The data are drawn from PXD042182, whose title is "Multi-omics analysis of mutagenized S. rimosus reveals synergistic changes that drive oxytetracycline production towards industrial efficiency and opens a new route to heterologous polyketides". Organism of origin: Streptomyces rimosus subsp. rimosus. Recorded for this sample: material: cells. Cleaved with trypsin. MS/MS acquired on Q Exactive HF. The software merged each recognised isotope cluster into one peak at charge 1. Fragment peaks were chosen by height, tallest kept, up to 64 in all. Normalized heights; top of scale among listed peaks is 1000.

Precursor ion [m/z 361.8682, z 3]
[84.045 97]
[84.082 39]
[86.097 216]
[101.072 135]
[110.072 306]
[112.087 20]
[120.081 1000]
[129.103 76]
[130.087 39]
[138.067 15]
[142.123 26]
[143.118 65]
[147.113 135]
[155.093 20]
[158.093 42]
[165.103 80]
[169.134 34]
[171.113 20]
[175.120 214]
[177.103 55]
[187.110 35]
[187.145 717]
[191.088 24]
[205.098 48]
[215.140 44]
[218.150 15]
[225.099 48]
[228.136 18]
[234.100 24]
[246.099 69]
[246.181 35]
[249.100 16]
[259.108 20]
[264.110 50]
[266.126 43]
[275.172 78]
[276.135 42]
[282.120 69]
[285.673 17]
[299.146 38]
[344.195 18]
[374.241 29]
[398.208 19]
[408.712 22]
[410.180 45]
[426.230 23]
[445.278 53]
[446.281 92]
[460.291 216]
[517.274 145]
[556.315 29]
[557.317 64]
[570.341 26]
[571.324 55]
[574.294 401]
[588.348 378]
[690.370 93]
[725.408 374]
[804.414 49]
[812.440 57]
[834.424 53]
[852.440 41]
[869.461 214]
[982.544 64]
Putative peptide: TLGSHQVSVR, probability 0.99
Mods: none
Calculated mass: 1082.5833 Da
Mass error: -0.4 ppm
Explained intensity: 55%
Cleavages seen: 7 of 9
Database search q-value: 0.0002
Species: Streptomyces rimosus
Order not fixed by the main ion series: V7-V9
Fragment matches:
[84.045 97] immonium Q-NH3
[84.082 39] ?
[86.097 216] immonium L/I
[101.072 135] immonium Q
[110.072 306] immonium H
[112.087 20] immonium R-NH3
[120.081 1000] ?
[129.103 76] ?
[130.087 39] ?
[138.067 15] ?
[142.123 26] ?
[143.118 65] int LG-CO
[147.113 135] ?
[155.093 20] ?
[158.093 42] y1-NH3
[165.103 80] ?
[169.134 34] ?
[171.113 20] int LG
[175.120 214] y1
[177.103 55] ?
[187.110 35] int VS
[187.145 717] a2
[191.088 24] ?
[205.098 48] ?
[215.140 44] b2
[218.150 15] ?
[225.099 48] int SH
[228.136 18] int QV
[234.100 24] ?
[246.099 69] ?
[246.181 35] ?
[249.100 16] ?
[259.108 20] ?
[264.110 50] int GSH-H2O
[266.126 43] int HQ
[275.172 78] ?
[276.135 42] ?
[282.120 69] int GSH
[285.673 17] y5-H2O++
[299.146 38] ?
[344.195 18] y3-NH3
[374.241 29] ?
[398.208 19] y7-NH3++
[408.712 22] ?
[410.180 45] int GSHQ
[426.230 23] y8-H2O++
[445.278 53] ?
[446.281 92] ?
[460.291 216] y4
[517.274 145] ?
[556.315 29] ?
[557.317 64] ?
[570.341 26] y5-H2O
[571.324 55] y5-NH3
[574.294 401] ?
[588.348 378] y5
[690.370 93] ?
[725.408 374] y6
[804.414 49] ?
[812.440 57] y7
[834.424 53] ?
[852.440 41] y8-NH3
[869.461 214] y8
[982.544 64] y9